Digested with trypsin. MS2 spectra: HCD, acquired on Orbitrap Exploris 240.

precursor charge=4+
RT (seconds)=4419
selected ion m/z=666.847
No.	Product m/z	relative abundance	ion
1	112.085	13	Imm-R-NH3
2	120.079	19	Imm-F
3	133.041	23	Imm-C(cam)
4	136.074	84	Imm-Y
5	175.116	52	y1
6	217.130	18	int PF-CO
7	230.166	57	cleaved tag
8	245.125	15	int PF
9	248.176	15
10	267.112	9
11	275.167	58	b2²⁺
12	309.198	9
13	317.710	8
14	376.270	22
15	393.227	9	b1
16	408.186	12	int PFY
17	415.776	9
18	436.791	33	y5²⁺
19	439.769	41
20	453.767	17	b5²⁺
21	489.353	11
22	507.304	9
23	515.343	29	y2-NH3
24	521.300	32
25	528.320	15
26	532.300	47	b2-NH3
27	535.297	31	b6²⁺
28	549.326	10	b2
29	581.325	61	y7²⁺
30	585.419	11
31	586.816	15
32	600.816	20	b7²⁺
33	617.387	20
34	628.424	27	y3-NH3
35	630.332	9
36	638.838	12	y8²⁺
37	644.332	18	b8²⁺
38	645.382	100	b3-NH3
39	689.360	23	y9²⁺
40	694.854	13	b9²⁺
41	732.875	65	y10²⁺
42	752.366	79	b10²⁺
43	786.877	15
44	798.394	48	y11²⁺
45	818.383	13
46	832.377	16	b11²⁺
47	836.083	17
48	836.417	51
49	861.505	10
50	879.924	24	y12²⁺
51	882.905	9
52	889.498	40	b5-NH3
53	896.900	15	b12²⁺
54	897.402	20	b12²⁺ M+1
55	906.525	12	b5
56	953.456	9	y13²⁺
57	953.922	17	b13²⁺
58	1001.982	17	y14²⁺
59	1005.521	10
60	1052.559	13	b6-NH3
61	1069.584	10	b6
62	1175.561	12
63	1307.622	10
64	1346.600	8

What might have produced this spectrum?
[TMT6plex]-YRIPFYMSTDC[Carbamidomethyl]ENLLK[TMT6plex]R
Reliability: almost certain, 99%